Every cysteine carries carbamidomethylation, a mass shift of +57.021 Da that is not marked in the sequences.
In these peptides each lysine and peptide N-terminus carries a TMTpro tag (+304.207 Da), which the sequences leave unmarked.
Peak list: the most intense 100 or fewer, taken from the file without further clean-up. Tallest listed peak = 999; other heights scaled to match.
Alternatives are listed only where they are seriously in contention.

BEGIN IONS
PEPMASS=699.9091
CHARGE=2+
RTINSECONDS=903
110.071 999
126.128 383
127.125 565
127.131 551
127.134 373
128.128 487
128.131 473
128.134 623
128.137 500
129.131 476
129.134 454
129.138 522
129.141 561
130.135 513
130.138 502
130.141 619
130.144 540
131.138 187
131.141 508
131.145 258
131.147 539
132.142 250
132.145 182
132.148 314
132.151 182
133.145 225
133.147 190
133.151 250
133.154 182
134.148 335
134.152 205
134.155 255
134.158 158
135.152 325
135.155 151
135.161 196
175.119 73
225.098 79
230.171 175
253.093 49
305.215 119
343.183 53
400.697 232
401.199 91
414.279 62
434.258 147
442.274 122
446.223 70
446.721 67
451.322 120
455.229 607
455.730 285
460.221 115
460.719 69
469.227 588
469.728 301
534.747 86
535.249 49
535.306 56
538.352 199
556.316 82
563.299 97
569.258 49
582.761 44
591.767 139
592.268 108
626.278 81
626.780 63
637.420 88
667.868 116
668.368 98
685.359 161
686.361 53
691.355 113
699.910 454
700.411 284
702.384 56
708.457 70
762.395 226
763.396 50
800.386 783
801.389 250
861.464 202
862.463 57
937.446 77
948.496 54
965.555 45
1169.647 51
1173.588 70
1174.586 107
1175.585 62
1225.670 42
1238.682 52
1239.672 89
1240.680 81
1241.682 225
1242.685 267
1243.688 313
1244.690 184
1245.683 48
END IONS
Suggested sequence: EEQAVSK
Probability: 99%
Monoisotopic mass: 1397.8011 Da
Precursor error: +1.8 ppm
Explained intensity: 66%
Bonds covered: 6 of 6
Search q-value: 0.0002
Precursor neutral mass: 1397.804 Da
Order taken from the database: none
Peak assignments:
ion	m/z
tag reporter	128.134
tag reporter	130.141
tag reporter	127.125
tag reporter	129.141
tag reporter	127.131
tag reporter	130.144
tag reporter	131.147
tag reporter	129.138
tag reporter	130.135
tag reporter	131.141
tag reporter	130.138
tag reporter	128.137
tag reporter	128.128
tag reporter	129.131
tag reporter	128.131
tag reporter	129.134
prec²⁺	699.910
tag reporter	126.128
tag reporter	127.134
tag reporter	134.148
tag reporter	135.152
tag reporter	132.148
prec²⁺ 13C	700.411
tag reporter	131.145
tag reporter	134.155
tag reporter	132.142
tag reporter	133.151
b4	762.395
tag reporter	133.145
tag reporter	134.152
b5	861.464
y2	538.352
tag reporter	135.161
tag reporter	133.147
tag reporter	131.138
tag reporter	132.151
tag reporter	133.154
tag reporter	132.145
tag reporter	134.158
tag reporter	135.155
b1	434.258
y1	451.322
cleaved tag	305.215
b3	691.355
b2	563.299
y3	637.420
y4	708.457
b5 13C	862.463
a2	535.306
b6	948.496
b4 13C	763.396
y6	965.555

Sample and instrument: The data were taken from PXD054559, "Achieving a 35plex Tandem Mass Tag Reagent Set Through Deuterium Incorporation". The analysed material came from Homo sapiens. Experimental condition: material: cells. Proteins were digested with trypsin. The data were collected using HCD fragmentation.